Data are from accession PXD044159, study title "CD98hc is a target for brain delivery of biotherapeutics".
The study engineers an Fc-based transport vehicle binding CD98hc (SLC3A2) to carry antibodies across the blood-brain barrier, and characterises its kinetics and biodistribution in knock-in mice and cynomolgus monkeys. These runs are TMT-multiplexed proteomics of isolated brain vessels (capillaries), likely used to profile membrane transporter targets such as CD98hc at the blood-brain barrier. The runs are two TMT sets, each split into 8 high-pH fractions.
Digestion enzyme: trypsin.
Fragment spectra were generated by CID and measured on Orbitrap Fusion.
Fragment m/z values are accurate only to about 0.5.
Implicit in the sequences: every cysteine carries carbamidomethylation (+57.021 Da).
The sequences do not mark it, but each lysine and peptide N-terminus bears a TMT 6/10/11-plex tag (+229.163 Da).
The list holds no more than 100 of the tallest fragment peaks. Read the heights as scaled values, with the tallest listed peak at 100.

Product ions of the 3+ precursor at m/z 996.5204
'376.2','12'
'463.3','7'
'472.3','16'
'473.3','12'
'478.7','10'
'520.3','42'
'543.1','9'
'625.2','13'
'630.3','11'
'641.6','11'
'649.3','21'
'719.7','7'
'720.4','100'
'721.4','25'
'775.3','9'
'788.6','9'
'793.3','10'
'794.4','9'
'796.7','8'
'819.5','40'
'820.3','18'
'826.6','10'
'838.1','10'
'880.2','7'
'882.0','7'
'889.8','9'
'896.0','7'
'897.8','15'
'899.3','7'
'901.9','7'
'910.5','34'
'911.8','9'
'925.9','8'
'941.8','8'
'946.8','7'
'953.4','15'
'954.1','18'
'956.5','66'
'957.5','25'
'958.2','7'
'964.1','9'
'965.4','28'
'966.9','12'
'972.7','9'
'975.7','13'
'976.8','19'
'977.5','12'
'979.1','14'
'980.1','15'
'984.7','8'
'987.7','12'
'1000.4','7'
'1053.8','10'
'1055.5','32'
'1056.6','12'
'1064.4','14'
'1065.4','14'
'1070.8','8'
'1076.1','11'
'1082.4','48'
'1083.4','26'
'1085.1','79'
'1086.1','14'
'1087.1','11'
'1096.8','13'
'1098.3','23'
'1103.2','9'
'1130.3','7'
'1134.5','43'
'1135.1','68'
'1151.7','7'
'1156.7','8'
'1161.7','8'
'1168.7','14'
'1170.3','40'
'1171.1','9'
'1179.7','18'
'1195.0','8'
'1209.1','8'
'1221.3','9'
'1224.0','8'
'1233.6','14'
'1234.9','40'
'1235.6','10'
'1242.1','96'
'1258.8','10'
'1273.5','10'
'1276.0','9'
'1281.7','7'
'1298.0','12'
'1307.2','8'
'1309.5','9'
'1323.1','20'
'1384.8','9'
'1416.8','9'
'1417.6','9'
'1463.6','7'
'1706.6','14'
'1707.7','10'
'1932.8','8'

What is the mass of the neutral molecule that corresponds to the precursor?
2986.539 Da, from (m/z − 1.00728) × 3.

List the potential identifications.
LEASYSDSPPGEEDLLVHVAEGSK (high, 90%)

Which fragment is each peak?
376.2 is y1 | 463.3 is y2 | 472.3 is b2 | 478.7 is y7++ | 520.3 is y3 | 630.3 is b4 | 641.6 is y10++ | 649.3 is y4 | 720.4 is y5 | 721.4 is y5 isotope | 775.3 is b5-H2O | 793.3 is b5 | 819.5 is y6 | 820.3 is y6 isotope | 896.0 is y15-H2O++ | 910.5 is b15++ | 953.4 is y16++ | 956.5 is y7 | 957.5 is y7 isotope | 966.9 is b16++ | 977.5 is b7-H2O | 1055.5 is y8 | 1056.6 is y8 isotope | 1064.4 is b8-H2O | 1076.1 is b18-H2O++ | 1082.4 is b8 | 1083.4 is b8 isotope | 1085.1 is b18++ | 1098.3 is y19++ | 1134.5 is b19++ | 1151.7 is y9-NH3 | 1168.7 is y9 | 1170.3 is b20++ | 1179.7 is y20++ | 1234.9 is b21++ | 1258.8 is y22++ | 1281.7 is y10 | 1323.1 is y23++ | 1706.6 is b14 | 1707.7 is b14 isotope | 1932.8 is b16

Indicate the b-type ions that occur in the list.
b2, b4, b5, b8, b14, b15, b16, b18, b19, b20 and b21.